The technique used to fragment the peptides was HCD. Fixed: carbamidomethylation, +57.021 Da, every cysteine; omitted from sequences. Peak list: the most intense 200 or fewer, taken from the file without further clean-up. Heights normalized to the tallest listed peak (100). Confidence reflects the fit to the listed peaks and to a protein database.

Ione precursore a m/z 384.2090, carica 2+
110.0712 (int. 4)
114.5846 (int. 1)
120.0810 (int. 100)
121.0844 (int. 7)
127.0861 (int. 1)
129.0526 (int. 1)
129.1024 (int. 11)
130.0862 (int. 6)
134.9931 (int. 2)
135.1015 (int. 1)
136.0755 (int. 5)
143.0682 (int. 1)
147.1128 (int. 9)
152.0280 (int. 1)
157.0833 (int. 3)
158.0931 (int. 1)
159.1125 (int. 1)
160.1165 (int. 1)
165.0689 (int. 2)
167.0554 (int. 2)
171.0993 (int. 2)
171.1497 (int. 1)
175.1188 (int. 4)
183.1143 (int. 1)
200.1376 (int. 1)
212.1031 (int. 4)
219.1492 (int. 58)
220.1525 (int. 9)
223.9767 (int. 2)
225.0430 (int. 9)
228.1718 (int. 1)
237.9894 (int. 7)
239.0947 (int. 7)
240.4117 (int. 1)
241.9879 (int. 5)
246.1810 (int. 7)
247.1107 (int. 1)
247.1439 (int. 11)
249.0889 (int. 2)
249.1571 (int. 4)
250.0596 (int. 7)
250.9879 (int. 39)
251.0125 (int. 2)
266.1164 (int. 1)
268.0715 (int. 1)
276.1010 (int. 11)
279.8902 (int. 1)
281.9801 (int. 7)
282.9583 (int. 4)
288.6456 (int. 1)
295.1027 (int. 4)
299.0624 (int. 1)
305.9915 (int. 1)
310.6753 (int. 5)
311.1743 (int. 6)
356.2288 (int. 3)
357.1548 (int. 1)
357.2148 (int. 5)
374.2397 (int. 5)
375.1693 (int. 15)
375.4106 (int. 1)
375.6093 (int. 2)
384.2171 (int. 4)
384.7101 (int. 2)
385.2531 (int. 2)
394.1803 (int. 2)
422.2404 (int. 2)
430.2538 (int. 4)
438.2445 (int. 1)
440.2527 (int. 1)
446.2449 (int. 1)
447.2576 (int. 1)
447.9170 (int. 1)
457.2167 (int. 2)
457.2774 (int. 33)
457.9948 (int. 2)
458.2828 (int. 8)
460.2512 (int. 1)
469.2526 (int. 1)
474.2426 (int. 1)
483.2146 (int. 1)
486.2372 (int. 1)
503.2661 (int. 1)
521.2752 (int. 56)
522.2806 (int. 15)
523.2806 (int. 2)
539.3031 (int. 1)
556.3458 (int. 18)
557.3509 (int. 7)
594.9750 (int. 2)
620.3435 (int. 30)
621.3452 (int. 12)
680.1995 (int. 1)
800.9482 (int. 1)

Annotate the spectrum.
147.11 (y1), 246.18 (y2), 374.24 (y3), 521.28 (y4), 620.34 (y5), 310.68 (y5^2), 247.14 (b2), 394.18 (b3), 129.10 (y1-H2O), 130.09 (y1-NH3), 228.17 (y2-H2O), 356.23 (y3-H2O), 357.21 (y3-NH3), 457.28 (y4-CH4SO), 503.27 (y4-H2O), 556.35 (y5-CH4SO), 219.15 (a2), 247.11 (internal-VM[Oxidation]), 276.10 (internal-M[Oxidation]Q), 375.17 (internal-VM[Oxidation]Q), 120.08 (imm(F)), 121.08 (imm(F) iso1), 220.15 (a2 iso1), 458.28 (y4-CH4SO iso1), 522.28 (y4 iso1), 523.28 (y4 iso2), 557.35 (y5-CH4SO iso1), 621.35 (y5 iso1)

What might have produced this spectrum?
FVM[Oxidation]QVK, 0.99

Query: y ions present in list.
y1, y2, y3, y4 and y5.